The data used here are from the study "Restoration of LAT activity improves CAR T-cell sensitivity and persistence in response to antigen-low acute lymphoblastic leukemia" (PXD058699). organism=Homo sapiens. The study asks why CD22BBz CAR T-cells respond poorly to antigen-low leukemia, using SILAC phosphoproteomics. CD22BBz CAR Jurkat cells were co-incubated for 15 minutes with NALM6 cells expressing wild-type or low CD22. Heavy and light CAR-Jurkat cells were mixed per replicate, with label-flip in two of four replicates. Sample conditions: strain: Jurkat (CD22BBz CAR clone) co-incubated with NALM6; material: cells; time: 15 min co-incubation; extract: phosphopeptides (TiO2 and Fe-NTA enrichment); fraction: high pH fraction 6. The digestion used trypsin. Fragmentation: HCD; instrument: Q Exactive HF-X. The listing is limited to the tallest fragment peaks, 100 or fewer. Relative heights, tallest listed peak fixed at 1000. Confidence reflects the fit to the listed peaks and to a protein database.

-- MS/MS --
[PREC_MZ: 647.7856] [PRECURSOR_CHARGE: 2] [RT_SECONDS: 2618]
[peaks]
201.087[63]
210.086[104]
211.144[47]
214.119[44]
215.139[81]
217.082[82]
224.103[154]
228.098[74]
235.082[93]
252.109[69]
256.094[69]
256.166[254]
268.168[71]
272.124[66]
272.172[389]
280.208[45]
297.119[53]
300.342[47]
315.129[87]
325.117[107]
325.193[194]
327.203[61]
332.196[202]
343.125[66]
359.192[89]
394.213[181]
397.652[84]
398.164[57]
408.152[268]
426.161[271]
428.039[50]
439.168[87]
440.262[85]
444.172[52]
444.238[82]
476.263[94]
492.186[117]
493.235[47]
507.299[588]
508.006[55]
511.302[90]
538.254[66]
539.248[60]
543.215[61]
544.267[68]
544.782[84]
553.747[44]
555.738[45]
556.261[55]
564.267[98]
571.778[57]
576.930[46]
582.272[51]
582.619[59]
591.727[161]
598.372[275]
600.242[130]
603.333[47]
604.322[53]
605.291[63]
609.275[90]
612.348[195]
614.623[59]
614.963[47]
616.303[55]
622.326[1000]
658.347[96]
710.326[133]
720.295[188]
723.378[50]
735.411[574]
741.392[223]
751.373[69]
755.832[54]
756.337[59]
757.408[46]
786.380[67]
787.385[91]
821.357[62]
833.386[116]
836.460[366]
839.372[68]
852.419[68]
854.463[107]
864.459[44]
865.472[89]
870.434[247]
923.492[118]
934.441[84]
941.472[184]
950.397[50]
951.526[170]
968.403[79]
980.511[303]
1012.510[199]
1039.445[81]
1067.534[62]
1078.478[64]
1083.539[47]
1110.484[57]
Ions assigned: 268.168: y2+ | 325.193: y3+ | 492.186: y4+ | 720.295: y6+ | 833.386: y7+ | 934.441: y8+ | 1078.478: y10+ | 217.082: b2+ | 394.213: y4-H3PO4+ | 507.299: y5-H3PO4+ | 622.326: y6-H3PO4+ | 735.411: y7-H3PO4+ | 836.460: y8-H3PO4+ | 923.492: y9-H3PO4+ | 980.511: y10-H3PO4+ | 1067.534: y11-H3PO4+ | 256.094: b3-H2O+ | 343.125: b4-H2O+ | 444.172: b5-H2O+ | 359.192: internal-GSTL
Leading candidate: ESGSTLDLS(ph)GSR(+6) 0.98
Mods: phosphorylation on S9 and a heavy SILAC label on R12; Formula: C41[13C]6H82N15O25P; Calculated mass: 1293.5545 Da; Error: +1.6 ppm; From protein: MYND-type zinc finger-containing chromatin reader ZMYND8 (ZMYND8, Q9ULU4); Species: Homo sapiens; Observed mass: 1293.557 Da; Stretches of unproven order: E1-S2, G3-S4, D7-L8, S11-R12